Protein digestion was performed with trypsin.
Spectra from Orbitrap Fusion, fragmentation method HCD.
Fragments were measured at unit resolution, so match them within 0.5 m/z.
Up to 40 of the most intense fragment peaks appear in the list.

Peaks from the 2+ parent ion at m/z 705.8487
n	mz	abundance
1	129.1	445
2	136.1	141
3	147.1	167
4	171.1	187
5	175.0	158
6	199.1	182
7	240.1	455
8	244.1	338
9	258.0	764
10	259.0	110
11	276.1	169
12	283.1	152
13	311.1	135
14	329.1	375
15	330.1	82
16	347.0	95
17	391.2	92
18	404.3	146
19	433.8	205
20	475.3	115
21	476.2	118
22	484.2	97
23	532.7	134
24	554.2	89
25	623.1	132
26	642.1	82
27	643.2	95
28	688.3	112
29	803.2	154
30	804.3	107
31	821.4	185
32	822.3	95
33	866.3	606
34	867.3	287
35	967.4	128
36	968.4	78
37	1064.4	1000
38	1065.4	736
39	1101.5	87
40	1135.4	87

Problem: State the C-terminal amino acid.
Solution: K = lysine.

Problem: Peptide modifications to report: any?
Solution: No, none to report.

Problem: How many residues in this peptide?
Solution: 13 residues in total.

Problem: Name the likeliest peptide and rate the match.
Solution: SSTAPTPNTYFPK [almost certain, 99%]

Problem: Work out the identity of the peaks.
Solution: 147.1 (y1), 244.1 (y2), 391.2 (y3), 554.2 (y4), 866.3 (y7), 433.8 (y7++), 967.4 (y8), 484.2 (y8++), 1064.4 (y9), 532.7 (y9++), 1135.4 (y10), 175.0 (b2), 276.1 (b3), 347.0 (b4), 642.1 (b7), 129.1 (y1-H2O), 475.3 (y8-H2O++), 258.0 (b3-H2O), 329.1 (b4-H2O), 136.1 (imm Y), 867.3 (y7 isotope), 968.4 (y8 isotope), 1065.4 (y9 isotope)

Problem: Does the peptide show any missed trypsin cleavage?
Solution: No missed sites.